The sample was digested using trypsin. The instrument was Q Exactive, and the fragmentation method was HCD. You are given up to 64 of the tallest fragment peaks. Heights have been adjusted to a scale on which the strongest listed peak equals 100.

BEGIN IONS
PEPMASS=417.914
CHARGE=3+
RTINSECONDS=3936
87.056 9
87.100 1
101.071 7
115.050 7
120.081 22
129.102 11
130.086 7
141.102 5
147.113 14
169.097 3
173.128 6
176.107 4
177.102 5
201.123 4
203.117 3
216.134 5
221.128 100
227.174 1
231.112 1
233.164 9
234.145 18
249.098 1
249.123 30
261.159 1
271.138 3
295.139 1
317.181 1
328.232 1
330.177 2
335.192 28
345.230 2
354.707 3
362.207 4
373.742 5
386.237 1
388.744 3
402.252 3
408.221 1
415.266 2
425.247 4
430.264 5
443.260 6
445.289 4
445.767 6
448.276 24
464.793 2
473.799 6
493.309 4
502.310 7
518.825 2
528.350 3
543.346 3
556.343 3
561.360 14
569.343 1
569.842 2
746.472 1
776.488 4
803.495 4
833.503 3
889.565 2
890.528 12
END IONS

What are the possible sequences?
TFLSK[GG]ILTSK
Estimated probability: 0.99

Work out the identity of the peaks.
immonium F = 120.081 | y(1)-H2O = 129.102 | y(1)-NH3 = 130.086 | y(1) = 147.113 | int LS-CO = 173.128 | int LS = 201.123 | y(2)-H2O = 216.134 | a(2) = 221.128 | int IL = 227.174 | b(2)-H2O = 231.112 | int FL-CO = 233.164 | y(2) = 234.145 | b(2) = 249.123 | int FL = 261.159 | y(3)-H2O = 317.181 | int SK[GG] = 330.177 | y(3) = 335.192 | b(3) = 362.207 | y(6)++ = 402.252 | int LSK[GG]-H2O = 425.247 | y(4)-H2O = 430.264 | int LSK[GG] = 443.260 | y(7)++ = 445.767 | y(4) = 448.276 | y(8)-H2O++ = 493.309 | y(8)++ = 502.310 | y(5)-H2O = 543.346 | int LSK[GG]I = 556.343 | y(5) = 561.360 | y(6) = 803.495 | y(7) = 890.528